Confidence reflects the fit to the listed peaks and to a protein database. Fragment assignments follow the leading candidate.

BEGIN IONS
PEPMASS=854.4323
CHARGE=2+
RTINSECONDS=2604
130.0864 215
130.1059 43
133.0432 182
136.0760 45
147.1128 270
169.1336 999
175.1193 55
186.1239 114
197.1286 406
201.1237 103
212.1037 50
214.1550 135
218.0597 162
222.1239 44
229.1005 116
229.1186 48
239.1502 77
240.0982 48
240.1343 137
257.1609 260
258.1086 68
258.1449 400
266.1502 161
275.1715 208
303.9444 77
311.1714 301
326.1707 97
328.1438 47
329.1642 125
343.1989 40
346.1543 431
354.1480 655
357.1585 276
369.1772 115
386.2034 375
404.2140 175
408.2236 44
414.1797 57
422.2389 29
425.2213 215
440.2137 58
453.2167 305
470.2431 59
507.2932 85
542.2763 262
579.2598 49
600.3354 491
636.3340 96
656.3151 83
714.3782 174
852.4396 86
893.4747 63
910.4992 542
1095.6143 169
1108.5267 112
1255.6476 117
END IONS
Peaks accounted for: y1 +K = 147.1128 | y2 +Q = 275.1715 | y3 +E = 404.2140 | y5 +PV = 600.3354 | y6 +N = 714.3782 | y8 +PV = 910.4992 | y10 +GK = 1095.6143 | y11 +C[Carbamidomethyl] = 1255.6476 | b3 +C[Pyro-carbamidomethyl]LP = 354.1480 | b4 +V = 453.2167 | b10 = 1108.5267 | y1-NH3 = 130.0864 | y2-H2O = 257.1609 | y2-NH3 = 258.1449 | y3-H2O = 386.2034 | y8-NH3 = 893.4747 | a2 = 229.1005 | a4 = 425.2213 | internal-PV-CO = 169.1336 | internal-GK = 186.1239 | internal-PV = 197.1286 | internal-VE-CO = 201.1237 | internal-NP = 212.1037 | internal-C[Carbamidomethyl]G = 218.0597 | internal-VE = 229.1186 | internal-EQ-H2O = 240.0982 | internal-EQ = 258.1086 | internal-PVN = 311.1714 | internal-PVE = 326.1707 | internal-C[Carbamidomethyl]GK = 346.1543 | internal-PVC[Carbamidomethyl] = 357.1585 | internal-PVNP = 408.2236 | internal-PVC[Carbamidomethyl]G = 414.1797 | internal-NPVE = 440.2137 | internal-LPVC[Carbamidomethyl] = 470.2431 | internal-PVNPV = 507.2932 | internal-PVC[Carbamidomethyl]GK = 542.2763 | internal-PVNPVE = 636.3340 | Imm-C(cam) = 133.0432
Leading candidate: C[Pyro-carbamidomethyl]LPVC[Carbamidomethyl]GKPVNPVEQK (confidence 0.70)
Observed mass: 1706.850 Da

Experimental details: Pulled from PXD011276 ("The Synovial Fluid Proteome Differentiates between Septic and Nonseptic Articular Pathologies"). Sample origin: Equus caballus. Sample conditions: material: synovial fluid; health: osteochondrosis; extract: ProteoMiner low-abundance protein enrichment, on-bead tryptic digest. Enzyme: trypsin. The peptides were measured on Q Exactive.